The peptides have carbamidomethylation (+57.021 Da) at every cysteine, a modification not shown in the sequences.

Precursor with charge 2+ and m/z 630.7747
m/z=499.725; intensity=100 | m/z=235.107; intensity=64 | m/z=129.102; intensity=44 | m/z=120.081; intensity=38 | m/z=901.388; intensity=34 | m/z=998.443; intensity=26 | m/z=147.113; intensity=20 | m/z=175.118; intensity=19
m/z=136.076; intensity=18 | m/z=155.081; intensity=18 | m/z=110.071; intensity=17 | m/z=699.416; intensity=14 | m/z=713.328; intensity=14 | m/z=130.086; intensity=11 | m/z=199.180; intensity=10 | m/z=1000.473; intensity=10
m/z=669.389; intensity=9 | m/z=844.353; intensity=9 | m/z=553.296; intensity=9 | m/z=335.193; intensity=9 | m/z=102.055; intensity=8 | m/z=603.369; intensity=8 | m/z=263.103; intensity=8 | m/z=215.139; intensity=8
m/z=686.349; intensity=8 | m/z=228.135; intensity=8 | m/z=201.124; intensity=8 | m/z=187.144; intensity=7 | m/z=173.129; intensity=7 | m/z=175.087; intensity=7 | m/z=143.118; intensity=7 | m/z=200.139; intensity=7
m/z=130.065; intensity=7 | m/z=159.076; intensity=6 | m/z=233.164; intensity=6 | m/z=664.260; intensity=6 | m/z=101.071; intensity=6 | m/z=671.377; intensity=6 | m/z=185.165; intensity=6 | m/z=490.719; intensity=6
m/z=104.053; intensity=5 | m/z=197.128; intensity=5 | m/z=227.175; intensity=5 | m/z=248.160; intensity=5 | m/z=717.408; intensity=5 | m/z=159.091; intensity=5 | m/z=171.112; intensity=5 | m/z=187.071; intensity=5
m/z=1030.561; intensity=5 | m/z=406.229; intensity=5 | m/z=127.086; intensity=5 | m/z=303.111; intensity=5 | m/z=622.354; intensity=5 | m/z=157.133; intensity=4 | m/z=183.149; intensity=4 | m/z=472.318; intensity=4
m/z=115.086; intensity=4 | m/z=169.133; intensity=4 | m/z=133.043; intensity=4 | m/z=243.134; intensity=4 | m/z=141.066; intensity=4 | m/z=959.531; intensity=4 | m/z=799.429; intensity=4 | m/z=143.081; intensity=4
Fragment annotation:
147.113 → y1 +K
248.160 → y2 +T
335.193 → y3 +S
406.229 → y4 +A
553.296 → y5 +F
713.328 → y6 +C
901.388 → y8 +GM
998.443 → y9 +P
499.725 → y9++
263.103 → b2 +DF
129.102 → y1-H2O
130.086 → y1-NH3
490.719 → y9-H2O++
235.107 → a2
127.086 → internal-PG-CO
141.066 → internal-AS-H2O
155.081 → internal-PG
159.076 → internal-AS
664.260 → internal-PGMCFA
104.053 → M immonium
120.081 → F immonium
133.043 → C(cam) immonium
Peptide: DFPGMCFASTK - very strong
Cleavages seen: 8 of 10
Protein match: Single domain-containing protein (100113619, A0A7M7G4M6)
Residues: 43-53
Protein's organism: Nasonia vitripennis
Stretches of unproven order: D1-F2, G4-M5

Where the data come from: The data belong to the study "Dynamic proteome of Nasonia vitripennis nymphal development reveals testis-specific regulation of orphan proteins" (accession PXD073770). Organism: Nasonia vitripennis. The protein sample was treated with trypsin for digestion. Acquisition instrument: Q Exactive HF.